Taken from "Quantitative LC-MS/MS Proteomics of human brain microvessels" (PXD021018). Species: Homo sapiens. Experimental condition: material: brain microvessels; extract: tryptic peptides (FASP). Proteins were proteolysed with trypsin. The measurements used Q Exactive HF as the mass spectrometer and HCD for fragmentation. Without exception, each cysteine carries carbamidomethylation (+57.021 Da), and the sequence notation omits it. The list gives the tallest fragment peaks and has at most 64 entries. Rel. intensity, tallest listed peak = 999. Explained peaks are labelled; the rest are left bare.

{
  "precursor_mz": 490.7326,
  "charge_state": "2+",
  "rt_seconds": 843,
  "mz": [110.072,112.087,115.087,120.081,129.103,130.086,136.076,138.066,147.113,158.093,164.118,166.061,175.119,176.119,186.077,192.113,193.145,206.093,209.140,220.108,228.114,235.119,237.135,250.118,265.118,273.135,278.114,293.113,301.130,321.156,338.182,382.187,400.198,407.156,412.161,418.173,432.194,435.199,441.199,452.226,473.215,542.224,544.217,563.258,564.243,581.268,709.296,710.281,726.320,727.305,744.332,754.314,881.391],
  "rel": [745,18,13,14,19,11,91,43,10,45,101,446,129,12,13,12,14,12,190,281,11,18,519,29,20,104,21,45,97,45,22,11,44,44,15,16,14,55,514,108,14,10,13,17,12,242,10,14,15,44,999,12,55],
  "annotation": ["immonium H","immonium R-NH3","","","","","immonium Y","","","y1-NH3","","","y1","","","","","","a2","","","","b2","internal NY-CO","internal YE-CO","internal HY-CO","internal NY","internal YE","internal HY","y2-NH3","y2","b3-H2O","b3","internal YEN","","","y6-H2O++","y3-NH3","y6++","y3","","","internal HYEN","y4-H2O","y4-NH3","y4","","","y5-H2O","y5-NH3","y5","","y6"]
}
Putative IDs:
1) VHYENYR	99%
Modified residues: none
Molecular formula: C44H61N13O13
Mass error: -0.5 ppm
Explained intensity: 79%
Backbone bonds with an ion: 6 of 6
Cleavage: one end was not made by the enzyme